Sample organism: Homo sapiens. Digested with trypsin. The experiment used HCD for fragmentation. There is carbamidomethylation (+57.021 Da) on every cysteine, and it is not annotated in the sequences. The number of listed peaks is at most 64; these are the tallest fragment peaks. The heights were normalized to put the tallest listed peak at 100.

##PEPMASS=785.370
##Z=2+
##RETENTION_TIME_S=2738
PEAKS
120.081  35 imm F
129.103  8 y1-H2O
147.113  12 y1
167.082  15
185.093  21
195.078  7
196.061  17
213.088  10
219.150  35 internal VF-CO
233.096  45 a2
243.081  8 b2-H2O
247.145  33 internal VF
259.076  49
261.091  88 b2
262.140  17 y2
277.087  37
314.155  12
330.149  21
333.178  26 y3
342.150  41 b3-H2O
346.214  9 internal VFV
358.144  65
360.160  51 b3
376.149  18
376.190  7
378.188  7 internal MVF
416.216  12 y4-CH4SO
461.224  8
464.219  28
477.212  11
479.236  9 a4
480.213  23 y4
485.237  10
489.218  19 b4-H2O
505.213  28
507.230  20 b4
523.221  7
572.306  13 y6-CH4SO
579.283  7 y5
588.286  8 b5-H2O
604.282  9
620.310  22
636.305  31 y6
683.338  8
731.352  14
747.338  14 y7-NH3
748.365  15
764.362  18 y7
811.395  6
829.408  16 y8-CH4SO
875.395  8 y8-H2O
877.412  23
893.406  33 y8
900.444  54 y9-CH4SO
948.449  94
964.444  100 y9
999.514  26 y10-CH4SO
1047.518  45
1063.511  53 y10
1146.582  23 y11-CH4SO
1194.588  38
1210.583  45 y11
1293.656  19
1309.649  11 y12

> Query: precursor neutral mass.
1568.725 Da. Working: subtract the proton mass 1.00728 from the m/z, then multiply by 2.

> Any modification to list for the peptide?
Yes (oxidation on M11).

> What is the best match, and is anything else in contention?
EMVFVAEQGVM[Oxidation]ADK (99%)

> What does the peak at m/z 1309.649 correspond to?
Ion: y12. m/z: 1309.649. Corresponds to the last 12 residues (VFVAEQGVMADK), charge 1+.

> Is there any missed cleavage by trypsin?
Zero missed sites.

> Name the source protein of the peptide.
SH3 domain-binding protein 5-like (SH3BP5L, Q7L8J4), residues 149 to 162.